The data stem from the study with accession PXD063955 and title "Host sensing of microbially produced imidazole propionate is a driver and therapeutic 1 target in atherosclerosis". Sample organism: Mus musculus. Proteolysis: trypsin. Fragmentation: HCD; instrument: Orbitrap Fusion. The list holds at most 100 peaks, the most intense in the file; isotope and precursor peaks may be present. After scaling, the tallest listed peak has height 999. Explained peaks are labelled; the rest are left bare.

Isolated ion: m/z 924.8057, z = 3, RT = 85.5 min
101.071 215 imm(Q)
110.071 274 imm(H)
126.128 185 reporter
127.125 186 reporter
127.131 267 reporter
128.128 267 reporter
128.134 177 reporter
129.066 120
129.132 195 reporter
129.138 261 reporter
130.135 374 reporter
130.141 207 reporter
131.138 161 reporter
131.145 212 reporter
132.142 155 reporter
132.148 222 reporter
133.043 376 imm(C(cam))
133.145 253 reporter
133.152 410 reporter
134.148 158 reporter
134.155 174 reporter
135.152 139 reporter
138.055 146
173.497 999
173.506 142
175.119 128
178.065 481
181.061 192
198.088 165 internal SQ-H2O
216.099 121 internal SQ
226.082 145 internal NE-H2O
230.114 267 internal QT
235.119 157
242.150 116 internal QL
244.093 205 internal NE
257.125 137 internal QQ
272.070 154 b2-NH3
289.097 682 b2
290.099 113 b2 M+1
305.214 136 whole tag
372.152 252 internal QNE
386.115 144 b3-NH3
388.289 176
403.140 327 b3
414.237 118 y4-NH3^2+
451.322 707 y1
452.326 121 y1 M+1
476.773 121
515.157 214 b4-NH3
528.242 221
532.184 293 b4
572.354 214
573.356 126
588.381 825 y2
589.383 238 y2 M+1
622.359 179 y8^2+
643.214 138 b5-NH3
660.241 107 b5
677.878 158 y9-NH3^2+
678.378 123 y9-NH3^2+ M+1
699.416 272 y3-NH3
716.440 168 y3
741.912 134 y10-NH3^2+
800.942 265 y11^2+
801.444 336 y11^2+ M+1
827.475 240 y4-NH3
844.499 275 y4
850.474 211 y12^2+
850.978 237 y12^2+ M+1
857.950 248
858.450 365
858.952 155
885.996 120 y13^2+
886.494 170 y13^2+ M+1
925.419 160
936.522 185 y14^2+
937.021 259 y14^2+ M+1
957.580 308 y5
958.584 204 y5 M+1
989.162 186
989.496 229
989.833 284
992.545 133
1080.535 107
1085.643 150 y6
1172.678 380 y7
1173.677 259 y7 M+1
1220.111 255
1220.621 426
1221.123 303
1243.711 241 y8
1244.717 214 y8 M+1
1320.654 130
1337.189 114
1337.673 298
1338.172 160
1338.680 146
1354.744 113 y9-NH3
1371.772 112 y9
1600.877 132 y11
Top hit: C[+57.0215]QNEQLQTAVTQQASQIQQHK[+304.2071]
Match confidence: confident
PTMs: carbamidomethylation on C1 and a TMTpro tag on K21; Formula: C108[13C]7H191N35[15N]2O40S; Theoretical neutral mass: 2771.3945 Da; Explained intensity: 70%; Cleavages seen: 17 of 20; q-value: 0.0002; Source protein: General vesicular transport factor p115 (Uso1, Q9Z1Z0); Protein's organism: Mus musculus; Observed mass: 2771.395 Da; Stretches of unproven order: C1-Q2, L6-Q7, T11-Q12